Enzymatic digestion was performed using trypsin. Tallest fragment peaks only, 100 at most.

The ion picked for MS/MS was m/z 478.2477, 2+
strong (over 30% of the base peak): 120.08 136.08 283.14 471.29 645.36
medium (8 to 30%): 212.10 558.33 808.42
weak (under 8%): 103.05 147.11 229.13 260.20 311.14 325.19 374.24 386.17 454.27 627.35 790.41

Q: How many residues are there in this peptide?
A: A total of 8 residues.

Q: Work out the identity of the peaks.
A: [(147.11, "y1 +K"), (260.20, "y2 +L"), (374.24, "y3 +N"), (471.29, "y4 +P"), (558.33, "y5 +S"), (645.36, "y6 +S"), (808.42, "y7 +Y"), (311.14, "b2 +FY"), (454.27, "y4-NH3"), (627.35, "y6-H2O"), (790.41, "y7-H2O"), (283.14, "a2"), (212.10, "PN internal"), (325.19, "PNL internal"), (386.17, "SSPN internal"), (120.08, "imm. F"), (136.08, "imm. Y")]

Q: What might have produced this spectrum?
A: FYSSPNLK (confidence 0.99)

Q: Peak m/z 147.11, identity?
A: Peak at m/z 147.11, assigned y1: the last residue (K), charge 1+.

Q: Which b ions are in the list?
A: b2.

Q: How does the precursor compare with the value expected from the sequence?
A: Compared with the calculated m/z (478.2478), the error amounts to -0.2 ppm.

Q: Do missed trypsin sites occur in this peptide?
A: No.